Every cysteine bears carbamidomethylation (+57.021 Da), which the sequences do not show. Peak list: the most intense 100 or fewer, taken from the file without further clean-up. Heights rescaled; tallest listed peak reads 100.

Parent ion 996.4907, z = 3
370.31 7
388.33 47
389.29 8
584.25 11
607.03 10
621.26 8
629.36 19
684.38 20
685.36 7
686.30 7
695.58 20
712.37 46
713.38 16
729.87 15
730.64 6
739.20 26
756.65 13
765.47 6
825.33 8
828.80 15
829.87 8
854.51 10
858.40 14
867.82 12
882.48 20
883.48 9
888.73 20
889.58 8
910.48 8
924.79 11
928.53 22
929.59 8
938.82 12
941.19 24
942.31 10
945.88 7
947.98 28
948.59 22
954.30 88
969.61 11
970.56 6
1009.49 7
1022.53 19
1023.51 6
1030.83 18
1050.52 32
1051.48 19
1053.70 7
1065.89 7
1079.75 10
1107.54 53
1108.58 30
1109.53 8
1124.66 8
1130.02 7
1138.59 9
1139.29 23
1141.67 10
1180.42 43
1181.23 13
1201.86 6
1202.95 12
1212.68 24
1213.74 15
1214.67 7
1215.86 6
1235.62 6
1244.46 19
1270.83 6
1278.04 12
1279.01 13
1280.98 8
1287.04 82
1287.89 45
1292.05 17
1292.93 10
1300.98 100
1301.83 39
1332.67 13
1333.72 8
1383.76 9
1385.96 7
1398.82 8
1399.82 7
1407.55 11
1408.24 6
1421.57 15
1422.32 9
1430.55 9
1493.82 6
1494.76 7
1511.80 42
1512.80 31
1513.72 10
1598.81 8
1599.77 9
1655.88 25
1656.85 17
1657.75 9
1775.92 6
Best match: GPSGERGAP(+15.99)GPAGPKGSP(+15.99)GEAGRP(+15.99)GEAGLP(+15.99)GAK, 75%
Measured neutral mass: 2986.450 Da
Peak labels: 388.33 y4, 629.36 y7, 928.53 y10, 1141.67 y12, 1212.68 y13, 607.03 y13²⁺, 1398.82 y15, 1511.80 y16, 756.65 y16²⁺, 1598.81 y17, 1655.88 y18, 828.80 y18²⁺, 941.19 y20²⁺, 969.61 y21²⁺, 1053.70 y23²⁺, 1138.59 y25²⁺, 1202.95 y27²⁺, 1280.98 y28²⁺, 584.25 b6, 712.37 b8, 825.33 b9, 882.48 b10, 1050.52 b12, 1107.54 b13, 1332.67 b15, 695.58 b16²⁺, 739.20 b17²⁺, 1775.92 b20, 888.73 b20²⁺, 1030.83 b23²⁺, 1180.42 b26²⁺, 1244.46 b28²⁺, 1300.98 b29²⁺, 1385.96 b31²⁺, 1421.57 b32²⁺, 370.31 y4-H2O, 910.48 y10-H2O, 1124.66 y12-NH3, 1493.82 y16-H2O, 1494.76 y16-NH3, 1408.24 y31-H2O²⁺, 686.30 b16-H2O²⁺, 729.87 b17-H2O²⁺, 684.38 a8, 854.51 y28³⁺ or a10, 389.29 y4+i, 713.38 b8+i, 883.48 b10+i, 929.59 y10+i, 1051.48 b12+i, 1108.58 b13+i, 1213.74 y13+i, 1333.72 b15+i, 1399.82 y15+i, 1512.80 y16+i, 1599.77 y17+i, 1656.85 y18+i

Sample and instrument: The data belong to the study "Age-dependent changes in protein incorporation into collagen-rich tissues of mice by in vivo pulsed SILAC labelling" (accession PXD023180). The sample was sourced from Mus musculus. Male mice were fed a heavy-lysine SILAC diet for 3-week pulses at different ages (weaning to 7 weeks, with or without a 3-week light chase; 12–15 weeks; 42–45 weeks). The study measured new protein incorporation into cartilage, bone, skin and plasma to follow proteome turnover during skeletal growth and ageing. Sample conditions: treatment: pulsed SILAC heavy lysine diet. Enzyme: trypsin. The fragments were produced by CID. Fragments were measured at unit resolution, so match them within 0.5 m/z.